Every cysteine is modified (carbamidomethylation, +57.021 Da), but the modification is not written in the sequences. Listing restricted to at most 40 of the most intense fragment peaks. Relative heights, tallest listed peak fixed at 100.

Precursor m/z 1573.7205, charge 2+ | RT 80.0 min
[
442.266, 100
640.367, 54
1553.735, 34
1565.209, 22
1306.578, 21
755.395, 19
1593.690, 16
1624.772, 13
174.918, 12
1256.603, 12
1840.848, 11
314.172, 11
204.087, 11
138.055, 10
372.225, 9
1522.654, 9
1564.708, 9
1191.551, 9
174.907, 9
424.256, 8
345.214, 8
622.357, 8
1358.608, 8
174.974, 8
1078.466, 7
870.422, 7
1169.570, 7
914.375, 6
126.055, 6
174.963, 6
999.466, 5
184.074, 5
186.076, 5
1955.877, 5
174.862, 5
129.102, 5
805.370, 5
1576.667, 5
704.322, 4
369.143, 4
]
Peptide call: SKENSGTTGSEIDSEAPAESGLEDDPTPPTK
Match confidence: 0.99
Modified residues: none
Formula: C128H204N34O58
Mass error: +6.5 ppm
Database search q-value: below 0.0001
Order not shown by the fragments: S1-T7, G9-E11, S14-E15, P17-E19, G21-L22, P26-T27, P29-K31
Fragment assignments:
- 129.102: y1-H2O+
- 345.214: y3+
- 424.256: y4-H2O+
- 442.266: y4+
- 622.357: y6-H2O+
- 640.367: y6+
- 704.322: b7+
- 755.395: y7+
- 805.370: b8+
- 870.422: y8+
- 999.466: y9+
- 1078.466: b11+
- 1169.570: y11+
- 1191.551: b12+
- 1256.603: y12+
- 1306.578: b13+
- 1522.654: b15+
- 1553.735: y15+
- 1564.708: prec-H2O++
- 1565.209: prec-NH3++
- 1576.667: b16-NH3+
- 1593.690: b16+
- 1624.772: y16+
- 1840.848: y18+
- 1955.877: y19+

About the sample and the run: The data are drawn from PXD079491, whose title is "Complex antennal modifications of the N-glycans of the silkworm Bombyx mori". The sample was prepared from Bombyx mori. Conditions of this sample: extract: HILIC glycopeptide enrichment, trypsin in-solution digest. The peptides come from proteins digested with trypsin. The fragmentation method was HCD, and the measurements were made on Q Exactive HF.